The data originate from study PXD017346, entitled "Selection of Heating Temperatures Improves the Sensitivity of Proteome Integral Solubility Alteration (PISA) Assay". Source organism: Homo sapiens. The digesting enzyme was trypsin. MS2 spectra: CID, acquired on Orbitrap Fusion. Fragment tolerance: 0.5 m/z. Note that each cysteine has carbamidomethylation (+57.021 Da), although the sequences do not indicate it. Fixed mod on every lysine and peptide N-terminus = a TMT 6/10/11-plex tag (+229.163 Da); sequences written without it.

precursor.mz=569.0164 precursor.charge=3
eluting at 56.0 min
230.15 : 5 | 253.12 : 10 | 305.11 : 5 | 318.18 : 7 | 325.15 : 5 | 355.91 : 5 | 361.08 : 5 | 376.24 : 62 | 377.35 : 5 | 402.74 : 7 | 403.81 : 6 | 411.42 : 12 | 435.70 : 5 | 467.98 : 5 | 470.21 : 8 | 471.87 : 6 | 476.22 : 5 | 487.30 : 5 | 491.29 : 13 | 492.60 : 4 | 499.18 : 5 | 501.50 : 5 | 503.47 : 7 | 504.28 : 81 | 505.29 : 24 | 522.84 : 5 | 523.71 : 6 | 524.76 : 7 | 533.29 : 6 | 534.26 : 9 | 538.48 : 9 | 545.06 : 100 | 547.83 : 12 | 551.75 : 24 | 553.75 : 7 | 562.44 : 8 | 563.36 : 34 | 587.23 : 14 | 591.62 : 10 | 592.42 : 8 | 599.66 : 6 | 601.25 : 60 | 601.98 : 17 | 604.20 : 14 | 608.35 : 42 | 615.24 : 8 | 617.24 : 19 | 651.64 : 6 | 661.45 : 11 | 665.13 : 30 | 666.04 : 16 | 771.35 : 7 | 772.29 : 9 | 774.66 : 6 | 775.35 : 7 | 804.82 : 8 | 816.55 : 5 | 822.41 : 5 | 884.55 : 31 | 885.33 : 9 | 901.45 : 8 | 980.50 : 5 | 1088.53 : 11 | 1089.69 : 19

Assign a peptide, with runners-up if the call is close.
VLESLIGM[Oxidation]IQK
Est. probability: 0.99

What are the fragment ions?
b8²⁺ 545.06, y2 504.28, y1 376.24, b9²⁺ 601.25, precursor-H2O³⁺ 563.36, b6 884.55, b10²⁺ 665.13, y2+i 505.29, y3 617.24, y5²⁺ 411.42, b8 1088.53, y2²⁺ 253.12, b5 771.35, y2-NH3 487.30, y6²⁺ 467.98, y1+i 377.35

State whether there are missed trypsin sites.
Count: 0.

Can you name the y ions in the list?
y1, y2, y3, y5 and y6.